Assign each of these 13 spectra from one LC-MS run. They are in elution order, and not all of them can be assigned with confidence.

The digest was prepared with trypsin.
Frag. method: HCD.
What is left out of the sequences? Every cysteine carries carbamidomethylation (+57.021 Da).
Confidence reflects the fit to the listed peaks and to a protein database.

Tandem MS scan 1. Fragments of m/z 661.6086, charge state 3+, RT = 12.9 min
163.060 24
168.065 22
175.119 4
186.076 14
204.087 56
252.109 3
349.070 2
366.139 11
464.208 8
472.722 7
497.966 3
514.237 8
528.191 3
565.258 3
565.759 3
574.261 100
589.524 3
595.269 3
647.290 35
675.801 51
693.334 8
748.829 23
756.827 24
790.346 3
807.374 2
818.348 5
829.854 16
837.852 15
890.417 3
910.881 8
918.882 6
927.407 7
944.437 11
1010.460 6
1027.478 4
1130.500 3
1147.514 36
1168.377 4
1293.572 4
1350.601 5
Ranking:
  HN[Glycan:HexNAc2Hex3Fuc1]STGCLR	90%
Precursor mass error: -0.3 ppm; Matched intensity: 80%; Observed mass: 1981.804 Da
Identified fragments: 168.065 HexNAc-2H2O, 175.119 y1, 186.076 HexNAc-H2O, 204.087 HexNAc, 252.109 b2, 366.139 HexHexNAc, 472.722 Y0++, 528.191 Hex2HexNAc, 574.261 Y1++, 647.290 Y1+Fuc++, 675.801 Y2++, 693.334 y6, 748.829 Y2+Fuc++, 756.827 Y3++, 790.346 y7-NH3, 807.374 y7, 837.852 Y4++, 918.882 Y5++, 944.437 Y0, 1147.514 Y1, 1293.572 Y1+Fuc, 1350.601 Y2

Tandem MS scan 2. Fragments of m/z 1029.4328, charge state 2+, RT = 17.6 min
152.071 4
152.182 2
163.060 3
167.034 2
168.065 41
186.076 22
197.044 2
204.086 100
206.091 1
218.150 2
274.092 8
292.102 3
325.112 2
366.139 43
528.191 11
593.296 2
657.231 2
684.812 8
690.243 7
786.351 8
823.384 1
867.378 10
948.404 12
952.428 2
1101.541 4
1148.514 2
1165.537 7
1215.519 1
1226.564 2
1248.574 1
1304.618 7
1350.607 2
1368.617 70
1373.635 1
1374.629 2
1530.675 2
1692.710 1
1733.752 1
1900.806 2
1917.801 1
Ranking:
  VNETEM[Oxidation]DIAK, glycosylated (about 892 Da of glycan, composition uncertain)	90%
Observed mass: 2056.851 Da
Identified fragments: 168.065 HexNAc-2H2O, 186.076 HexNAc-H2O, 204.086 HexNAc, 218.150 y2, 366.139 HexHexNAc, 528.191 Hex2HexNAc, 593.296 y5, 684.812 Y1++, 786.351 Y2++, 823.384 y7, 867.378 Y3++, 948.404 b8, 952.428 y8, 1165.537 Y0, 1368.617 Y1, 1733.752 Y3

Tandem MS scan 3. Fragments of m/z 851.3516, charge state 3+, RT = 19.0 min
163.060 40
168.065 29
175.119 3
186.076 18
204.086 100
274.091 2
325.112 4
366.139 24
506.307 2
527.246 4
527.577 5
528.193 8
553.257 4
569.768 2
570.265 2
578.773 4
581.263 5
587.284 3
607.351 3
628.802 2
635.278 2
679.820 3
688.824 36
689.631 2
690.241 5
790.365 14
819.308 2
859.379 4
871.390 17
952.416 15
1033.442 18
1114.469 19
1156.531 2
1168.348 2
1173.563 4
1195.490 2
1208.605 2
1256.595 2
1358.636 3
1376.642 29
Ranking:
  EADN[Glycan:HexNAc2Hex6]HTAFIR	90%
Precursor mass error: -0.1 ppm; Matched intensity: 76%; Observed mass: 2551.033 Da
Identified fragments: 168.065 HexNAc-2H2O, 175.119 y1, 186.076 HexNAc-H2O, 204.086 HexNAc, 366.139 HexHexNAc, 506.307 y4, 527.246 Y2+++, 527.577 Y2+++ M+1, 528.193 Hex2HexNAc, 581.263 Y3+++, 587.284 Y0++, 607.351 y5, 635.278 Y4+++, 688.824 Y1++, 790.365 Y2++, 871.390 Y3++, 952.416 Y4++, 1033.442 Y5++, 1173.563 Y0, 1376.642 Y1

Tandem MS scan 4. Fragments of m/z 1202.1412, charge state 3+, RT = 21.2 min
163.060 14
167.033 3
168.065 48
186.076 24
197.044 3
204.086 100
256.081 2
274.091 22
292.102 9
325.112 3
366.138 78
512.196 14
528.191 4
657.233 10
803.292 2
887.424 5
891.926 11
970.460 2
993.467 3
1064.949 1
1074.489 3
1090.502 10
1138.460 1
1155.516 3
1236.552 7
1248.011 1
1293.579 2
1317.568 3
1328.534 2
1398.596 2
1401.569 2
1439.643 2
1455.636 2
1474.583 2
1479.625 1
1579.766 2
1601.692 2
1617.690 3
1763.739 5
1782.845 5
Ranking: unassigned
Observed mass: 3603.402 Da

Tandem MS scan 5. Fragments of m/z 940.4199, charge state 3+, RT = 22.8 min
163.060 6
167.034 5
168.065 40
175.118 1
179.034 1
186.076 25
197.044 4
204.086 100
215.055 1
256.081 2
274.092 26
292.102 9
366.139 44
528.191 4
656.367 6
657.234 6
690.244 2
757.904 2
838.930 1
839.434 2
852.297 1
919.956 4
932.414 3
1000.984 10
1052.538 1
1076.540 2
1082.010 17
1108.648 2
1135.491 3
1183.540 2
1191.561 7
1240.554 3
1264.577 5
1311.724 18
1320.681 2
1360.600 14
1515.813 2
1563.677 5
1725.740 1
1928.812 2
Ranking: no confident match
Observed mass: 2818.238 Da

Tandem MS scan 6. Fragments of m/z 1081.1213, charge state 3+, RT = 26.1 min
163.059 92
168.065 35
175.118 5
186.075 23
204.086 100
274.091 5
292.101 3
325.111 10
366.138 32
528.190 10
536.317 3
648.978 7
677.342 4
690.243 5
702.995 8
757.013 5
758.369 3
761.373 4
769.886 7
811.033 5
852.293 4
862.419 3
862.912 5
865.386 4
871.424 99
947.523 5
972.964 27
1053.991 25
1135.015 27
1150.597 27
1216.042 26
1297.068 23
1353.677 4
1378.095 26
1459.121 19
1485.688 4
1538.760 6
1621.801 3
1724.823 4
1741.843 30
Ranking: no reliable match
Observed mass: 3240.342 Da

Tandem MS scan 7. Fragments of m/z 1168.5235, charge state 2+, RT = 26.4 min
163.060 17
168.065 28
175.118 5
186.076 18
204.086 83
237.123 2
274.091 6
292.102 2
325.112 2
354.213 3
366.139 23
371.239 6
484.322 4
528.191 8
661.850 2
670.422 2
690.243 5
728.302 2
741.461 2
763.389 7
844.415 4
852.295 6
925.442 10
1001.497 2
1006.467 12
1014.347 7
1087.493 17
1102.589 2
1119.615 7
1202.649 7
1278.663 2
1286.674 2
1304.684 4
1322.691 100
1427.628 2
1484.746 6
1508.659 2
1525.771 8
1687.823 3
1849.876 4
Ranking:
  TYNASVLPVR, glycosylated (about 1216 Da of glycan, composition uncertain)	90%
Observed mass: 2335.032 Da
Identified fragments: 168.065 HexNAc-2H2O, 175.118 y1, 186.076 HexNAc-H2O, 204.086 HexNAc, 237.123 a2, 354.213 y3-NH3, 366.139 HexHexNAc, 371.239 y3, 484.322 y4, 528.191 Hex2HexNAc, 661.850 Y1++, 670.422 y6, 741.461 y7, 763.389 Y2++, 844.415 Y3++, 925.442 Y4++, 1006.467 Y5++, 1119.615 Y0, 1322.691 Y1, 1525.771 Y2, 1687.823 Y3, 1849.876 Y4

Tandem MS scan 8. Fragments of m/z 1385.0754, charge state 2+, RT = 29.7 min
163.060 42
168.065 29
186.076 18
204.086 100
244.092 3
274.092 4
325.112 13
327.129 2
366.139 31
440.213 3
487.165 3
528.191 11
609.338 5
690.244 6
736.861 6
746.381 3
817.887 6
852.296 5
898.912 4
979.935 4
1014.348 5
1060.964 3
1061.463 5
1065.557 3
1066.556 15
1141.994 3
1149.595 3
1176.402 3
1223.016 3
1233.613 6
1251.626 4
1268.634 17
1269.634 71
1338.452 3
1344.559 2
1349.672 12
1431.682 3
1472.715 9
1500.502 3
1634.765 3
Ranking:
  NETIWYLK with an N-glycan of about 1703 Da, composition not settled	90%
Observed mass: 2768.136 Da
Identified fragments: 168.065 HexNAc-2H2O, 186.076 HexNAc-H2O, 204.086 HexNAc, 244.092 b2, 327.129 b3-H2O, 366.139 HexHexNAc, 440.213 b4-H2O, 528.191 Hex2HexNAc, 609.338 y4, 736.861 Y2++, 817.887 Y3++, 898.912 Y4++, 979.935 Y5++, 1066.556 Y0, 1269.634 Y1, 1472.715 Y2, 1634.765 Y3

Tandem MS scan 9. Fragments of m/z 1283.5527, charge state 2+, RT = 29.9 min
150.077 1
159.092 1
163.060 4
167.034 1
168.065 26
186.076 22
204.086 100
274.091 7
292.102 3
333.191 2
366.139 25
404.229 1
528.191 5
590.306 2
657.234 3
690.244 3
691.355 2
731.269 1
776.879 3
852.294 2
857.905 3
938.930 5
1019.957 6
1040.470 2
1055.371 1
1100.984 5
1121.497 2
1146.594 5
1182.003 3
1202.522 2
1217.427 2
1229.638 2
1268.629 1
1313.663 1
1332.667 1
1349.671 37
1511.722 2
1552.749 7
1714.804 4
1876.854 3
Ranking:
  VINETWAWK carrying about 1420 Da of N-glycan of unsettled composition	90%
Observed mass: 2565.091 Da
Identified fragments: 159.092 imm W, 168.065 HexNAc-2H2O, 186.076 HexNAc-H2O, 204.086 HexNAc, 333.191 y2, 366.139 HexHexNAc, 404.229 y3, 528.191 Hex2HexNAc, 590.306 y4, 691.355 y5, 776.879 Y2++, 857.905 Y3++, 938.930 Y4++, 1019.957 Y5++, 1146.594 Y0, 1349.671 Y1, 1552.749 Y2, 1714.804 Y3, 1876.854 Y4

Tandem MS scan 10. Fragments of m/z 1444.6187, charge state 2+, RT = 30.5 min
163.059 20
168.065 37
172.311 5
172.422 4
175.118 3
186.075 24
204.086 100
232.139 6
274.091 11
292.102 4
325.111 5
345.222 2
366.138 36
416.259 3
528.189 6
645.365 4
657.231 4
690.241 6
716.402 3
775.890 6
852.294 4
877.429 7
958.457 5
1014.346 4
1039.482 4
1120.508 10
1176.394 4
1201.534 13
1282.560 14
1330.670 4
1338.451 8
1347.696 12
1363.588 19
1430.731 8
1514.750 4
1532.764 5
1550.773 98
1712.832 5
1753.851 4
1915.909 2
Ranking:
  ALGFENATQALGR carrying about 1541 Da of N-glycan of unsettled composition	90%
Observed mass: 2887.223 Da
Identified fragments: 168.065 HexNAc-2H2O, 175.118 y1, 186.075 HexNAc-H2O, 204.086 HexNAc, 232.139 y2, 345.222 y3, 366.138 HexHexNAc, 416.259 y4, 528.189 Hex2HexNAc, 645.365 y6, 716.402 y7, 775.890 Y1++, 877.429 Y2++, 958.457 Y3++, 1039.482 Y4++, 1120.508 Y5++, 1347.696 Y0, 1550.773 Y1, 1753.851 Y2, 1915.909 Y3

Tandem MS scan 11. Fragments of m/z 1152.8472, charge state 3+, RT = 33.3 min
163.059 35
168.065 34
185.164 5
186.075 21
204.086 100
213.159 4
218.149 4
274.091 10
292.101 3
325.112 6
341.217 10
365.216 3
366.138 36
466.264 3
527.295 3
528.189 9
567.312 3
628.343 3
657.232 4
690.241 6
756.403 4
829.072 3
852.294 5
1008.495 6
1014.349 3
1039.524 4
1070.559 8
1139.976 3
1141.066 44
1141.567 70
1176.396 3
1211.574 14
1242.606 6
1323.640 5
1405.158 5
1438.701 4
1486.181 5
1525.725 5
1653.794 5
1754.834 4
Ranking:
  VLQWTGASGGLPTNETTFAK with an N-glycan of about 1378 Da, composition not settled	90%
Observed mass: 3455.520 Da
Identified fragments: 168.065 HexNAc-2H2O, 185.164 a2, 186.075 HexNAc-H2O, 204.086 HexNAc, 213.159 b2, 218.149 y2, 341.217 b3, 365.216 y3, 366.138 HexHexNAc, 466.264 y4, 527.295 b4, 528.189 Hex2HexNAc, 567.312 y5, 628.343 b5, 756.403 b7, 1008.495 y9, 1039.524 Y0++, 1070.559 b11, 1141.066 Y1++, 1141.567 Y1++ M+1, 1242.606 Y2++, 1323.640 Y3++

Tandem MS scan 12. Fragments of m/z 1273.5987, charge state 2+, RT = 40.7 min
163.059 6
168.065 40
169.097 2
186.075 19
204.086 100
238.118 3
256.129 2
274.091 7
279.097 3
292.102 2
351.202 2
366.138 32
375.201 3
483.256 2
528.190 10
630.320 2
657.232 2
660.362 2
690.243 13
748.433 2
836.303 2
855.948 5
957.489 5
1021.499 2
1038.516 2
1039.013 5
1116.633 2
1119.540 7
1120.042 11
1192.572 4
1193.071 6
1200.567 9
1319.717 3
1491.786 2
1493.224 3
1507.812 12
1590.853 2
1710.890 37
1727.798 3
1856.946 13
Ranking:
  YDLPASINFILNK carrying about 1038 Da of N-glycan of unsettled composition	90%
Observed mass: 2545.183 Da
Identified fragments: 168.065 HexNAc-2H2O, 169.097 internal PA, 186.075 HexNAc-H2O, 204.086 HexNAc, 238.118 internal PAS-H2O, 256.129 internal PAS, 279.097 b2, 366.138 HexHexNAc, 375.201 internal INF, 483.256 internal PASIN, 528.190 Hex2HexNAc, 748.433 y6, 855.948 Y1++, 957.489 Y2++, 1021.499 b9, 1038.516 Y3++, 1039.013 Y3++ M+1, 1116.633 y10, 1119.540 Y4++, 1120.042 Y4++ M+1, 1200.567 Y5++, 1507.812 Y0, 1710.890 Y1, 1856.946 Y1+Fuc

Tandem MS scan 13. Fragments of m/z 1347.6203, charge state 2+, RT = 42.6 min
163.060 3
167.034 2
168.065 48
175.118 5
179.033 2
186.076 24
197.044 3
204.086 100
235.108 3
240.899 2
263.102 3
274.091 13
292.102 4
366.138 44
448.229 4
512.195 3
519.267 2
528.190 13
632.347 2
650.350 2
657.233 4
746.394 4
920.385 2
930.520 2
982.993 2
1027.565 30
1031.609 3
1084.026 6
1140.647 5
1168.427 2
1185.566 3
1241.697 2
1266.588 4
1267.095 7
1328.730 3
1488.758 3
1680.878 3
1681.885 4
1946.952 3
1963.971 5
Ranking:
  DFVNCSTLPALNLASWR carrying about 730 Da of N-glycan of unsettled composition	90%
Observed mass: 2693.226 Da
Identified fragments: 168.065 HexNAc-2H2O, 175.118 y1, 186.076 HexNAc-H2O, 204.086 HexNAc, 235.108 a2, 263.102 b2, 366.138 HexHexNAc, 448.229 y3, 519.267 y4, 528.190 Hex2HexNAc, 632.347 y5, 746.394 y6, 920.385 b8-NH3, 930.520 y8, 1027.565 y9, 1084.026 Y1++, 1140.647 y10, 1185.566 Y2++, 1241.697 y11, 1266.588 Y3++, 1267.095 Y3++ M+1, 1328.730 y12, 1488.758 y13, 1963.971 Y0